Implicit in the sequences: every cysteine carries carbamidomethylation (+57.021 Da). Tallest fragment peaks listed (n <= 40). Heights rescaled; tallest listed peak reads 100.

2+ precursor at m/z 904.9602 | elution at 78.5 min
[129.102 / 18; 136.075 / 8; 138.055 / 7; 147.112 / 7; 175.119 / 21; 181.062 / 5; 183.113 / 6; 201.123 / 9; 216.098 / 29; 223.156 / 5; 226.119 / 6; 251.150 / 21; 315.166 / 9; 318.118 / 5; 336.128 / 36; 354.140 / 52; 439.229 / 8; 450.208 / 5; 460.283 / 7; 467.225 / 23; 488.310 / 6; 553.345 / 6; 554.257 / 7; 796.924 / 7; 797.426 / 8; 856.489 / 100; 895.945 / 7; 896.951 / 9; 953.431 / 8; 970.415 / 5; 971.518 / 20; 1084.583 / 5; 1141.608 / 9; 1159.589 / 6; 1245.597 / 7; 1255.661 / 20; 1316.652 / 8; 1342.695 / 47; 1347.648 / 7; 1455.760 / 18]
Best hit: ESHLSNGLDPVAETAIR (confidence 0.99)
Mods: none
Error: -0.3 ppm
Matched intensity: 72%
Backbone bonds with an ion: 9 of 16
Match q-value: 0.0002
Observed mass: 1807.906 Da
Order not shown by the fragments: E1-S2, G7-L8, P10-E13, T14-I16
Marked peaks: 175.119 -> y1+ | 460.283 -> y4+ | 856.489 -> y8+ | 971.518 -> y9+ | 1141.608 -> y11+ | 1255.661 -> y12+ | 1342.695 -> y13+ | 796.924 -> y15++ | 354.140 -> b3+ | 467.225 -> b4+ | 554.257 -> b5+ | 953.431 -> b9+ | 336.128 -> b3-H2O+ | 439.229 -> a4+ | 895.945 -> precursor-H2O++ | 183.113 -> int. LS-H2O | 201.123 -> int. LS | 223.156 -> int. HL-CO | 251.150 -> int. HL | 315.166 -> int. LSN | 797.426 -> y15++ iso1

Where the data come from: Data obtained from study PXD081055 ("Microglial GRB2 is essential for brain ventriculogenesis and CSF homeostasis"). Organism: Mus musculus. Sample details: material: whole brain; genotype: microglia-specific Grb2 knockout (Cx3cr1-Cre Grb2 fl/fl); health: hydrocephalus. Proteins were subjected to digestion with trypsin. Fragment spectra were generated by HCD and measured on Q Exactive Plus.